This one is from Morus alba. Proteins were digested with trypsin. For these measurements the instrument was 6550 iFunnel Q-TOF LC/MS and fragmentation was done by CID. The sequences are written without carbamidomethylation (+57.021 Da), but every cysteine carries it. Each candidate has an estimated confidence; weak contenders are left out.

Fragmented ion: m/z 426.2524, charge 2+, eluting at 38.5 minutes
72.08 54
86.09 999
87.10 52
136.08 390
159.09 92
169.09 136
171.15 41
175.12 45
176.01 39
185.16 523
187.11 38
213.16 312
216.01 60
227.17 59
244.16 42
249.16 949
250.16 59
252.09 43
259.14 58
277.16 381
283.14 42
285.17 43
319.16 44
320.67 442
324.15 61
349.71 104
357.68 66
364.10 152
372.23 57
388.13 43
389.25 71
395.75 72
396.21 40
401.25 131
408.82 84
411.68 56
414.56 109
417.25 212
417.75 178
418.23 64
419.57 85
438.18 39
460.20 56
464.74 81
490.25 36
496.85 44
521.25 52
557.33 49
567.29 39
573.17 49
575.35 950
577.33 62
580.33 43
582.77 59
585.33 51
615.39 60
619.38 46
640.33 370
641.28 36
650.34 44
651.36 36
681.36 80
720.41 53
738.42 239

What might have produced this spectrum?
LYSVLTR
Reliability: 85%
Other candidates: anything else, probability 15%

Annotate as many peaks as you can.
72.08 → imm(V)
86.09 → imm(L/I)
136.08 → imm(Y)
175.12 → y1
187.11 → SV internal
249.16 → a2
259.14 → b2-18
277.16 → b2
389.25 → y3
417.25 → parent-18^2
417.75 → parent-17^2
557.33 → y5-18
575.35 → y5
720.41 → y6-18
738.42 → y6

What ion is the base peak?
m/z 86.09 is labelled imm(L/I), which refers to the immonium ion of leucine or isoleucine.